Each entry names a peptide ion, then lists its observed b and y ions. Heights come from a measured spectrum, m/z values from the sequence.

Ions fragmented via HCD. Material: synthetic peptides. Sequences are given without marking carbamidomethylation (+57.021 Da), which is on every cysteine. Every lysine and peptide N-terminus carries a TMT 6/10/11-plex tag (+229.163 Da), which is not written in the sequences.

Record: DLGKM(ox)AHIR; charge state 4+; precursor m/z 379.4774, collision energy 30
175.119 18 y1
213.135 23 y3^2
248.653 7 y4^2
288.203 33 y2
322.171 2 y5^2
334.202 1 y6^3
345.197 30 b1
353.209 2 y7^3
390.904 3 y8^3
425.262 43 y3
436.784 100 b4^2
458.281 21 b2
496.299 23 y4
500.800 2 y6^2
510.302 8 b5^2
515.303 8 b3
529.311 3 y7^2
545.820 6 b6^2
585.853 1 y8^2
643.334 2 y5

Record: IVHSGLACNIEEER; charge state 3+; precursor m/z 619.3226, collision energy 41
175.119 31 y1
290.194 47 b3^2
304.162 26 y2
333.710 29 b4^2
343.254 51 b1
362.221 64 b5^2
418.763 13 b6^2
433.204 14 y3
442.323 100 b2
454.282 7 b7^2
534.297 1 b8^2
562.247 16 y4
579.382 16 b3
591.319 2 b9^2
666.414 5 b4
675.331 11 y5
723.435 12 b5
789.374 12 y6
836.519 3 b6
907.556 2 b7
949.404 13 y7
1020.441 12 y8
1133.526 2 y9
1190.547 3 y10
1277.579 2 y11

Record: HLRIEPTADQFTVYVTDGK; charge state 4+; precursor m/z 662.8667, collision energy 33
325.190 2 y4^2
367.229 4 b1
376.276 29 y1
421.573 6 b9^3
433.297 81 y2
439.774 10 b5^2
464.260 4 b10^3
538.824 12 b7^2
546.965 6 b12^3
548.324 48 y3
574.343 21 b8^2
631.856 98 b9^2
649.372 94 y4
695.886 100 b10^2
748.440 27 y5
761.413 2 y18^3
769.420 50 b11^2
819.944 44 b12^2
869.478 21 b13^2
878.541 8 b5
911.504 17 y6
951.010 4 b14^2
1010.572 4 y7
1147.678 2 b8
1262.705 8 b9
1390.764 4 b10

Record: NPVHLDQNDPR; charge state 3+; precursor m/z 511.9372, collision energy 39
175.119 20 y1
272.172 100 y2
339.200 21 b4^2
344.213 23 b1
395.742 2 b5^2
441.266 8 b2
453.256 14 b6^2
517.285 3 b7^2
540.334 38 b3
574.307 2 b8^2
629.300 2 y5
631.820 3 b9^2
677.393 8 b4
744.327 2 y6
790.477 1 b5
857.411 2 y7
905.504 1 b6

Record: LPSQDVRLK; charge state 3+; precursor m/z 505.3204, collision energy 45
323.234 6 y3^2
343.254 86 b1
372.768 100 y4^2
376.276 55 y1
430.282 2 y5^2
440.307 4 b2
489.360 59 y2
494.311 1 y6^2
513.301 1 b7^2
527.339 13 b3
537.827 2 y7^2
586.353 20 y8^2
655.398 6 b4
744.529 8 y4
770.425 31 b5
859.556 1 y5
869.493 2 b6
987.615 2 y6
1074.647 3 y7
1171.700 8 y8